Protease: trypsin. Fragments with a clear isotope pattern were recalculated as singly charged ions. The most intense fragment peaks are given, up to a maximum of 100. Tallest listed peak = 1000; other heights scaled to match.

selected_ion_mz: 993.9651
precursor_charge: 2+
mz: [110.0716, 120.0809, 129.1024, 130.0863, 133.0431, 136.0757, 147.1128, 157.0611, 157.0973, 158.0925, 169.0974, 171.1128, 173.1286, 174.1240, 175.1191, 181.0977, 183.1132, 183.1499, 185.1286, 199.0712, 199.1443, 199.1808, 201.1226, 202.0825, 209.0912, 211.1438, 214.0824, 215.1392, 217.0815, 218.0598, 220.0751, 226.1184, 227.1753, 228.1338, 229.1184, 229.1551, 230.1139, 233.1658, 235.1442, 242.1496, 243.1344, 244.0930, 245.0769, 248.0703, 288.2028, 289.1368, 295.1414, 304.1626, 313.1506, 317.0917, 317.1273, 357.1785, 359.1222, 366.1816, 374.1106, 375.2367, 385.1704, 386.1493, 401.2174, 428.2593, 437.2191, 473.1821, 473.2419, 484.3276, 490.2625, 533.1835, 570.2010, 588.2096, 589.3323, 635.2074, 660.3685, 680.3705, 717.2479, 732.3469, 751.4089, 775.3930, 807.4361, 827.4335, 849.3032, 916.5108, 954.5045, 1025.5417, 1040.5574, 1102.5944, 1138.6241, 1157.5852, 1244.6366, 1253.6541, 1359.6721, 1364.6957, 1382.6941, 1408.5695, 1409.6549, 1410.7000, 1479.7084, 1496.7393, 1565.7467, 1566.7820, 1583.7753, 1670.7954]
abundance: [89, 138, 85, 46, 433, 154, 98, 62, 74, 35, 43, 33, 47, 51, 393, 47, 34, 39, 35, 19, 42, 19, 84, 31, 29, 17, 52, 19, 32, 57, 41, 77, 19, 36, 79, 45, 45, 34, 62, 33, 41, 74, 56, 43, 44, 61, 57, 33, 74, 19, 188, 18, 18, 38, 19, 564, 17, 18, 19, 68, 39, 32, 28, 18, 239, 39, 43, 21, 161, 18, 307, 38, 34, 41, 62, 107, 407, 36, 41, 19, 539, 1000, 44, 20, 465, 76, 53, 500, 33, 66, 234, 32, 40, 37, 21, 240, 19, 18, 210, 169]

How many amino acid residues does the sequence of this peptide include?
A total of 18 residues.

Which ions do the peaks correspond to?
imm(F) 120.0809, a2 129.1024, imm(C(cam)) 133.0431, b2 157.0973, y1-NH3 158.0925, AV internal 171.1128, SL-CO internal 173.1286, y1 175.1191, SL-H2O internal 183.1132, IA internal 185.1286, SL internal 201.1226, SN internal 202.0825, ED-CO internal 217.0815, GC[Carbamidomethyl] internal 218.0598, C[Carbamidomethyl]S-CO internal 220.0751, DI internal 229.1184, NE internal 244.0930, ED internal 245.0769, C[Carbamidomethyl]S internal 248.0703, y2 288.2028, a3 289.1368, b3 317.1273, NED internal 359.1222, AFF internal 366.1816, y3 375.2367, b4-H2O 386.1493, AFFA internal 437.2191, b5-H2O 473.1821, y4 490.2625, b6-NH3 588.2096, y5 589.3323, y6 660.3685, b7-NH3 717.2479, y7 807.4361, b8 849.3032, y8 954.5045, y9 1025.5417, y10 1138.6241, y11 1253.6541, y12-H2O 1364.6957, y12 1382.6941, y13-NH3 1479.7084, y13 1496.7393, y14-H2O 1565.7467, y14 1583.7753, y15 1670.7954

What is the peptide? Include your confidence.
VGC[Carbamidomethyl]SSNEDIAFFAVDSLR
Confidence in the match: 99%

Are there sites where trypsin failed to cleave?
Missed cleavages: none.

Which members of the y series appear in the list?
y1, y2, y3, y4, y5, y6, y7, y8, y9, y10, y11, y12, y13, y14 and y15.

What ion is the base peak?
The ion observed at m/z 1025.5417 is y9. It represents the last 9 residues (AFFAVDSLR), charge 1+.

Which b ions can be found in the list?
b2, b3 and b8.